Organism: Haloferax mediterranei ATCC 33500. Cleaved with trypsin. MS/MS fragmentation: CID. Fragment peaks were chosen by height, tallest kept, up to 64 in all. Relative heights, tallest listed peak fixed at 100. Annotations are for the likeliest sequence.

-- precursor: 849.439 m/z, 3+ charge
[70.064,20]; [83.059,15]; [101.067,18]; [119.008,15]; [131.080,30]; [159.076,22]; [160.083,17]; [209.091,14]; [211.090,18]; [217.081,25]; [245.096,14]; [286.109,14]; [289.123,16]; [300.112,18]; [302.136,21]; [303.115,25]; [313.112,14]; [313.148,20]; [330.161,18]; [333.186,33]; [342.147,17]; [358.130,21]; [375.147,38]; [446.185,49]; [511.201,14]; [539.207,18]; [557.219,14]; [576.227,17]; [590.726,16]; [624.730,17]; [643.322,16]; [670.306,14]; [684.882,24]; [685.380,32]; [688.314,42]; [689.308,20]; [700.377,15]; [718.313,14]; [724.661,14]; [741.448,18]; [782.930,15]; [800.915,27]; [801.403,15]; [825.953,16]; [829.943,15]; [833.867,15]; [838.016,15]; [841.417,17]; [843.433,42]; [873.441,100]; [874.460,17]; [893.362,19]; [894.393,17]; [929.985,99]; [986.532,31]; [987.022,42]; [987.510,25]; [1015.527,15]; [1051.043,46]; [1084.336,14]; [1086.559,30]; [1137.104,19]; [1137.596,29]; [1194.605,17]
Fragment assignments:
mz,ion
333.186,y3
684.882,y12++
873.441,y15++
929.985,y16++
986.532,y17++
1051.043,y18++
1086.559,y19++
1137.104,y20++
1194.605,y21++
159.076,b2
375.147,b4
446.185,b5
688.314,b7
801.403,b8
557.219,b6-H2O
670.306,b7-H2O
131.080,a2
843.433,precursor-H2O+++
217.081,internal-DT
302.136,internal-TAE
70.064,immonium P
685.380,y12++ M+1
1137.596,y20++ M+1
Proposed sequence: ASDTAELIFDDVRVPEENLVGTR [90%]
Calculated monoisotopic mass: 2545.2660 Da
Cleavages seen: 9 of 22
Protein match: Acyl-CoA dehydrogenase (caiA, I3R4N8)
Residues: 207-229
Taxon: Haloferax mediterranei
Measured neutral mass: 2545.295 Da
Order not shown by the fragments: A1-S2, F9-D11, V12-V20, G21-R23